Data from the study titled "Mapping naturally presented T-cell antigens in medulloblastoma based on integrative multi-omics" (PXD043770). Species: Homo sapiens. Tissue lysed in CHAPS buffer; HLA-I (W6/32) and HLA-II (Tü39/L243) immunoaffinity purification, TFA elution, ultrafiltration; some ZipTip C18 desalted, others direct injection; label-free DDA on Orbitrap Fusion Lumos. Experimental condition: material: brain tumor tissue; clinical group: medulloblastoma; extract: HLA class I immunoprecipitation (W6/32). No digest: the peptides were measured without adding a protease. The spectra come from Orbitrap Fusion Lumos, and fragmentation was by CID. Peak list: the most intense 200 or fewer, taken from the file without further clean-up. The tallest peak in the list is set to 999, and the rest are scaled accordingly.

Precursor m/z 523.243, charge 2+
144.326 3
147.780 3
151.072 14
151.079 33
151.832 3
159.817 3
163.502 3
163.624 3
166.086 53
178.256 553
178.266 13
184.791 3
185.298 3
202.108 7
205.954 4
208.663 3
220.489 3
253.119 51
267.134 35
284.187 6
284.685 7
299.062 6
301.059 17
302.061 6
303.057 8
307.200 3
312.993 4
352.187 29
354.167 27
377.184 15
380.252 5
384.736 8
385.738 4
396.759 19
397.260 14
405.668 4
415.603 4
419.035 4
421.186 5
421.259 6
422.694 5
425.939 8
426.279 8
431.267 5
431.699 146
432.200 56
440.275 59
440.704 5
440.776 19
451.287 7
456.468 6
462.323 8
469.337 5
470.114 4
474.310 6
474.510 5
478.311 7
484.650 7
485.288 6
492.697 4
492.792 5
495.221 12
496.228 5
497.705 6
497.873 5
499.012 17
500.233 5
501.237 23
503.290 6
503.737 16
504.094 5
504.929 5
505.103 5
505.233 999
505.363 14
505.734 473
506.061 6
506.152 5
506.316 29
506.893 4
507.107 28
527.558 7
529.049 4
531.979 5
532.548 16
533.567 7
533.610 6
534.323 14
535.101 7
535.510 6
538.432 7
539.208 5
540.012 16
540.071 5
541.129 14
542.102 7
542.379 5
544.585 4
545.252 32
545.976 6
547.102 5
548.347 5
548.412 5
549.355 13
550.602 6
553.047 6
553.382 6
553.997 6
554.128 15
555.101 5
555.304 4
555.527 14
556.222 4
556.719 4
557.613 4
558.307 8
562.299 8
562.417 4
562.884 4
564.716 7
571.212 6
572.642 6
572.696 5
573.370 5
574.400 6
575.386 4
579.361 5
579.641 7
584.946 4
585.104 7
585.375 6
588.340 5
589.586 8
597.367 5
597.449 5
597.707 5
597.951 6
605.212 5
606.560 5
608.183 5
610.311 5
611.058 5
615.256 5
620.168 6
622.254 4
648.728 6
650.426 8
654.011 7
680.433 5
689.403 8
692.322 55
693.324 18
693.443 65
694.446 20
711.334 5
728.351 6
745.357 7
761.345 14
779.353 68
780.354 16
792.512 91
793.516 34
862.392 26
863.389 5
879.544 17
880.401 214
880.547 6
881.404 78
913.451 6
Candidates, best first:
  HYPFFSTF: confident
Modifications: none
Chemical formula: C54H64N10O12
Bonds covered: 5 of 7
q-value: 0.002
Protein match: MAP kinase-activating death domain protein (MADD, Q8WXG6)
Species: Homo sapiens
Stretches of unproven order: H1-Y2, P3-F4
Explained peaks: 166.086 y1+ +F | 267.134 y2+ +T | 354.167 y3+ +S | 501.237 y4+ +F | 745.357 y6+ +PF | 545.252 b4+ | 692.322 b5+ +F | 779.353 b6+ +S | 880.401 b7+ +T | 440.704 b7++ | 761.345 b6-H2O+ | 862.392 b7-H2O+ | 431.699 b7-H2O++ | 432.200 b7-H2O++ isotope | 693.324 b5+ isotope | 780.354 b6+ isotope | 863.389 b7-H2O+ isotope | 881.404 b7+ isotope